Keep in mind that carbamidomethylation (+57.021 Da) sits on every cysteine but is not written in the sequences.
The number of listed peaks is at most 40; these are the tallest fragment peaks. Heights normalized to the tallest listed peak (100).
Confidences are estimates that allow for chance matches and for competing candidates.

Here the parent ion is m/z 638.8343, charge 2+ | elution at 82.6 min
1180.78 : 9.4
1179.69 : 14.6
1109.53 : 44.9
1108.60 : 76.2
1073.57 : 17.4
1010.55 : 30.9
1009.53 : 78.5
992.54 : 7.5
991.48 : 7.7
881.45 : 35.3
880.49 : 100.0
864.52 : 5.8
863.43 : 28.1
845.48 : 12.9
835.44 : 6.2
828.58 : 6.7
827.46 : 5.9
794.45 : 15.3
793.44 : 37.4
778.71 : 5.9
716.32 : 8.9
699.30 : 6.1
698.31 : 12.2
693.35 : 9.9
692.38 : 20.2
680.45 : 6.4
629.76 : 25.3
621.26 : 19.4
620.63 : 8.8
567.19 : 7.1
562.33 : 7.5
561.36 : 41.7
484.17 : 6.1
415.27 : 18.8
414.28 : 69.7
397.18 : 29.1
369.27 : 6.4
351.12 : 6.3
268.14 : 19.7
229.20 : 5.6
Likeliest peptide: PAVESTMFPLGK
How sure: very strong
Could also be: nothing close
Mods: none | Precursor error: +0.6 ppm | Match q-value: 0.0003 | Protein: Peroxiredoxin (HNR31_002113, A0A7V9Z7E9) | Position in protein: 2-13 | Measured neutral mass: 1275.654 Da
Annotated peaks: b3 268.14, a4 369.27, b4 397.18, y4 414.28, y4 iso1 415.27, b5 484.17, y5 561.36, y5 iso1 562.33, b6-H2O 567.19, precursor-H2O^2 629.76, y6 692.38, y6 iso1 693.35, b7-H2O 698.31, b7-H2O iso1 699.30, b7 716.32, y7 793.44, y7 iso1 794.45, a8 835.44, b8-H2O 845.48, b8 863.43, b8 iso1 864.52, y8 880.49, y8 iso1 881.45, y9-H2O 991.48, y9 1009.53, y9 iso1 1010.55, b10 1073.57, y10 1108.60, y10 iso1 1109.53, y11 1179.69, y11 iso1 1180.78

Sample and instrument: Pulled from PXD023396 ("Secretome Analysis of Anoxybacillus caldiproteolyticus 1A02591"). Species: Thermaerobacillus caldiproteolyticus. Secreted proteases of a thermophilic deep-sea hydrothermal vent bacterium were surveyed to understand its role in organic nitrogen degradation. The strain was grown in casein medium and the culture supernatant proteome was analysed in a single run. Proteolysis: trypsin. Which instrument and fragmentation? LTQ Orbitrap Elite and CID. MS2 resolution: low (0.5 m/z tolerance).